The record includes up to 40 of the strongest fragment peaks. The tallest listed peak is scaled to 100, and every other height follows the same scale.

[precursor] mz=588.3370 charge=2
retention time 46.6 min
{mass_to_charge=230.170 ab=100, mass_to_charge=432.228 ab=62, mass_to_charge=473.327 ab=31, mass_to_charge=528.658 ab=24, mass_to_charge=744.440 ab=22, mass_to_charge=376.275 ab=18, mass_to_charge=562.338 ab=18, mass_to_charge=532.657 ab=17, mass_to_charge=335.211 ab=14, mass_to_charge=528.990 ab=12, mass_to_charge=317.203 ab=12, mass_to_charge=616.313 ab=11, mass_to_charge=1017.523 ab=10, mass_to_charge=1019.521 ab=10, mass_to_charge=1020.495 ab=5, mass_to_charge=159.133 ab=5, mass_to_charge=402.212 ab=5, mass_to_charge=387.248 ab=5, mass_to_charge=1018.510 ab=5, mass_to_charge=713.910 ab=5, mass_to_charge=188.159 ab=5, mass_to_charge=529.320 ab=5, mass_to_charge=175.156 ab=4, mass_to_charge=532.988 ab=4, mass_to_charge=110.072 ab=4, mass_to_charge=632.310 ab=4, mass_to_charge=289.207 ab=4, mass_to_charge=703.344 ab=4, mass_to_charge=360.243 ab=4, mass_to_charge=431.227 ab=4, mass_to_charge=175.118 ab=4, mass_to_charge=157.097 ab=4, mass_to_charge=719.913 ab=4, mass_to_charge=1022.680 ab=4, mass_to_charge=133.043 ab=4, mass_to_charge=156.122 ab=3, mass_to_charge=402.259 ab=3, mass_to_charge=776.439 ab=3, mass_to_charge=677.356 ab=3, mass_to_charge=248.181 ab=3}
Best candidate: (+229.16)-SN(+0.98)AEAPK(+229.16) (0.99)
Modifications: a TMT 6/10/11-plex tag on the N-terminus, deamidation on N2 and a TMT 6/10/11-plex tag on K7; Molecular formula: C45[13C]8H88N10[15N]2O17; Calculated mass: 1174.6599 Da; Mass error: -0.4 ppm; From protein: Angiotensinogen (AGT, A0ABI7XUA2); Organism: Felis catus; Precursor neutral mass: 1174.659 Da; Order not fixed by the main ion series: A3-E4
Fragment matches:
{mass_to_charge=230.170 ab=100 annotation=cleaved tag, mass_to_charge=432.228 ab=62 annotation=b2, mass_to_charge=473.327 ab=31 annotation=y2, mass_to_charge=528.658 ab=24 annotation=unassigned, mass_to_charge=744.440 ab=22 annotation=y5, mass_to_charge=376.275 ab=18 annotation=y1, mass_to_charge=562.338 ab=18 annotation=unassigned, mass_to_charge=532.657 ab=17 annotation=unassigned, mass_to_charge=335.211 ab=14 annotation=unassigned, mass_to_charge=528.990 ab=12 annotation=unassigned, mass_to_charge=317.203 ab=12 annotation=b1, mass_to_charge=616.313 ab=11 annotation=unassigned, mass_to_charge=1017.523 ab=10 annotation=unassigned, mass_to_charge=1019.521 ab=10 annotation=unassigned, mass_to_charge=1020.495 ab=5 annotation=unassigned, mass_to_charge=159.133 ab=5 annotation=unassigned, mass_to_charge=402.212 ab=5 annotation=unassigned, mass_to_charge=387.248 ab=5 annotation=unassigned, mass_to_charge=1018.510 ab=5 annotation=unassigned, mass_to_charge=713.910 ab=5 annotation=unassigned, mass_to_charge=188.159 ab=5 annotation=unassigned, mass_to_charge=529.320 ab=5 annotation=unassigned, mass_to_charge=175.156 ab=4 annotation=unassigned, mass_to_charge=532.988 ab=4 annotation=unassigned, mass_to_charge=110.072 ab=4 annotation=unassigned, mass_to_charge=632.310 ab=4 annotation=b4, mass_to_charge=289.207 ab=4 annotation=a1, mass_to_charge=703.344 ab=4 annotation=b5, mass_to_charge=360.243 ab=4 annotation=unassigned, mass_to_charge=431.227 ab=4 annotation=unassigned, mass_to_charge=175.118 ab=4 annotation=unassigned, mass_to_charge=157.097 ab=4 annotation=unassigned, mass_to_charge=719.913 ab=4 annotation=unassigned, mass_to_charge=1022.680 ab=4 annotation=unassigned, mass_to_charge=133.043 ab=4 annotation=unassigned, mass_to_charge=156.122 ab=3 annotation=unassigned, mass_to_charge=402.259 ab=3 annotation=unassigned, mass_to_charge=776.439 ab=3 annotation=unassigned, mass_to_charge=677.356 ab=3 annotation=unassigned, mass_to_charge=248.181 ab=3 annotation=unassigned}

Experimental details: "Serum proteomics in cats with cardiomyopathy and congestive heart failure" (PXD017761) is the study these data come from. Source species: Felis catus. The protease here was trypsin. Data acquired on Q Exactive.